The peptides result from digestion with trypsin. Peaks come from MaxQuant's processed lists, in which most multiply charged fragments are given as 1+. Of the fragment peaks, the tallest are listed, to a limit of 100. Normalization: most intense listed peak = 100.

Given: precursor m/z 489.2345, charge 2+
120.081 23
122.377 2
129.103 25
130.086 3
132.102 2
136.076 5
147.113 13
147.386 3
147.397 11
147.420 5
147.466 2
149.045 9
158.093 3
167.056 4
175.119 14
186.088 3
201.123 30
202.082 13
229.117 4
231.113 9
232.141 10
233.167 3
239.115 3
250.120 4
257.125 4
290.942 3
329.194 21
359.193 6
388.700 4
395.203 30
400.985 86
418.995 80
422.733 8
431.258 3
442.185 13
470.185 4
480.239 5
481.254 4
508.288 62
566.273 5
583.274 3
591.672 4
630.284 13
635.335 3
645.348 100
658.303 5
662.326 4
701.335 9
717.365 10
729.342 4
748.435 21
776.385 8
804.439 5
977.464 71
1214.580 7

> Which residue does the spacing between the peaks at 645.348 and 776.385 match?
Observed difference: 131.037. Matching residue: methionine (M). Residue mass: 131.040.

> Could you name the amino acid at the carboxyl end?
Arginine, written R.

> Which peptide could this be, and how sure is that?
GGSMHLYGR, firm, 99%

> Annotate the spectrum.
- 175.12: y1+
- 232.14: y2+
- 395.20: y3+
- 508.29: y4+
- 645.35: y5+
- 776.39: y6+
- 388.70: y6++
- 202.08: b3+
- 470.19: b5+
- 583.27: b6+
- 158.09: y1-NH3+
- 442.19: a5+
- 977.46: p+
- 136.08: imm. Y